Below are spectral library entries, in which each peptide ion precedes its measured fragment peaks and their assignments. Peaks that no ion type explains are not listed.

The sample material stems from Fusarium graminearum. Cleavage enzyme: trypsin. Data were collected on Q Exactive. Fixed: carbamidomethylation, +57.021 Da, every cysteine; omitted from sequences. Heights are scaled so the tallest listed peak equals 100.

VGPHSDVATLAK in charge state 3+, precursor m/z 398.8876
- (84.082 56) <immonium K-NH3>
- (86.097 86) <immonium L/I>
- (88.040 12) <immonium D>
- (110.072 62) <immonium H>
- (129.103 99) <a2>
- (130.087 55) <y1-NH3>
- (147.113 80) <y1>
- (157.097 23) <b2>
- (187.145 25) <int TL-CO>
- (200.140 36) <y2-H2O>
- (207.125 13) <int PH-CO>
- (215.139 17) <int TL>
- (218.151 100) <y2>
- (235.120 28) <int PH>
- (292.140 19) <int GPH>
- (297.136 12) <b6++>
- (331.235 27) <y3>
- (432.282 37) <y4>
- (437.179 16) <int PHSD>
- (462.251 25) <y9-H2O++>
- (471.258 40) <y9++>
- (503.322 29) <y5>
- (548.297 19) <y11++>
- (575.256 16) <b6-H2O>
- (593.269 41) <b6>
- (692.338 21) <b7>
- (804.448 36) <y8>
- (941.506 16) <y9>
Conf.: 99%

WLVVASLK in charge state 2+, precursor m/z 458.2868
- (72.082 28) <immonium V>
- (84.082 8) <immonium K-NH3>
- (86.097 41) <immonium L/I>
- (129.103 20) <y1-H2O>
- (130.087 13) <y1-NH3>
- (147.113 31) <y1>
- (159.092 100) <immonium W>
- (171.149 8) <int VV-CO>
- (199.145 14) <int VV>
- (213.160 11) <int LV>
- (240.135 7) <int VAS-H2O>
- (258.146 8) <int VAS>
- (260.197 18) <y2>
- (272.176 98) <a2>
- (300.171 28) <b2>
- (347.230 26) <y3>
- (357.214 11) <int VVAS>
- (418.267 38) <y4>
- (449.775 14) <precursor-NH3++>
- (517.337 44) <y5>
- (616.405 77) <y6>
- (729.489 36) <y7>
Conf.: 99%

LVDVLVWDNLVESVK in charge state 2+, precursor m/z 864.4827
- (147.113 6) <y1>
- (185.165 41) <a2>
- (187.108 13) <int SV>
- (213.160 34) <b2>
- (215.103 15) <int VD>
- (246.181 5) <y2>
- (314.172 10) <int VDV>
- (328.187 100) <b3>
- (333.213 13) <y3>
- (343.162 7) <int DNL>
- (399.263 23) <a4>
- (416.159 7) <int WDN>
- (427.256 52) <b4>
- (442.230 7) <int DNLV>
- (462.255 14) <y4>
- (512.344 13) <a5>
- (540.344 24) <b5>
- (561.326 18) <y5>
- (639.401 6) <b6>
- (788.461 19) <y7>
- (903.487 22) <y8>
- (1089.564 89) <y9>
- (1188.629 51) <y10>
- (1301.713 37) <y11>
- (1400.769 7) <y12>
- (1515.813 7) <y13>
- (1516.821 10) <y13 M+1>
Conf.: 99%